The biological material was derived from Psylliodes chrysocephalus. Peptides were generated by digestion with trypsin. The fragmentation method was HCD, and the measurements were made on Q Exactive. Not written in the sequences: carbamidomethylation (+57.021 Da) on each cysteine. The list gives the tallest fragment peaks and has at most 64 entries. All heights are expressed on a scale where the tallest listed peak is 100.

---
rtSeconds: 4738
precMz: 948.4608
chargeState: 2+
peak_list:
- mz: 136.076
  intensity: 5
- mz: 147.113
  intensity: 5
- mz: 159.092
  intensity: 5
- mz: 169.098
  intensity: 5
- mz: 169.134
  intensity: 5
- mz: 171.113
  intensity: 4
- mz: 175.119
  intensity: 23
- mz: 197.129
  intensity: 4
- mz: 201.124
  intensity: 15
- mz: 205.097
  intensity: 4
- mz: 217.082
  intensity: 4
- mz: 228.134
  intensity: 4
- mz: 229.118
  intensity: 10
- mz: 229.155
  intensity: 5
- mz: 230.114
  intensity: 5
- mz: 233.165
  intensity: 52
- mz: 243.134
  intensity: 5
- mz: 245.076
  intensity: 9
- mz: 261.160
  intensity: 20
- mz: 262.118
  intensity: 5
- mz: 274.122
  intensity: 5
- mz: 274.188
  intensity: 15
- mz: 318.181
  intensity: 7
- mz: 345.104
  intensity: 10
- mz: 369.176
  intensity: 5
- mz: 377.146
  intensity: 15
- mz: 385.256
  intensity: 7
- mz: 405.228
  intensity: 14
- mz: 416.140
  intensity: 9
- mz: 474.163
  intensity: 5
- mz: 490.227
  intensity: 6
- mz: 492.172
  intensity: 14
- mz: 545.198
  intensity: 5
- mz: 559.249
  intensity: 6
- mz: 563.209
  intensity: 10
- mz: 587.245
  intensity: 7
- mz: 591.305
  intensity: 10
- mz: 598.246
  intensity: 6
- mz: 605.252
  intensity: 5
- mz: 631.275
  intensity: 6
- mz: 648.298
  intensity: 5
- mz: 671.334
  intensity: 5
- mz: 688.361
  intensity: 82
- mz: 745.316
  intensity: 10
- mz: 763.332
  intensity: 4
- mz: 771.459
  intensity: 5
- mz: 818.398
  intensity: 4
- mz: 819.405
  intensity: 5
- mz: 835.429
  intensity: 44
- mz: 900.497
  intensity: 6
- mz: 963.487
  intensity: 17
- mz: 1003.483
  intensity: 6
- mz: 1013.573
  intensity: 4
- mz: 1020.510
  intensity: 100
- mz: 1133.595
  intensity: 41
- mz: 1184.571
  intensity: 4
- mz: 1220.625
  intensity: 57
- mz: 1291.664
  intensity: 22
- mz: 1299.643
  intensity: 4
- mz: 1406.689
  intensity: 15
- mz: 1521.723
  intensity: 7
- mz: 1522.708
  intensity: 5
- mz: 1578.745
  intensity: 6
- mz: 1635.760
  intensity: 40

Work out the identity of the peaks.
y1 175.12 | y2 274.19 | y3 405.23 | y4 591.31 | y5 688.36 | y6 835.43 | y7 963.49 | y8 1020.51 | y9 1133.60 | y10 1220.63 | y11 1291.66 | y12 1406.69 | y13 1521.72 | y14 1578.75 | y15 1635.76 | b2 261.16 | b3 318.18 | b5 490.23 | b6 605.25 | b8 763.33 | y5-NH3 671.33 | y8-NH3 1003.48 | b6-H2O 587.25 | b8-H2O 745.32 | a2 233.17 | internal LG 171.11 | internal SL 201.12 | internal FG 205.10 | internal FGG 262.12 | internal GGDD 345.10 | internal FGGD 377.15 | immonium W 159.09

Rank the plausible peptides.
{"IFGGDDASLGQFPWMVR": "99%"}

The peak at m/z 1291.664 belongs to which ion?
m/z 1291.664 is labelled y11, which refers to the last 11 residues (ASLGQFPWMVR), charge 1+.

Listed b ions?
b2, b3, b5, b6 and b8.

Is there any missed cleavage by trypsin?
Count: 0.

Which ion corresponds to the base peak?
The peak at m/z 1020.510 belongs to y8, i.e. the last 8 residues (GQFPWMVR), charge 1+.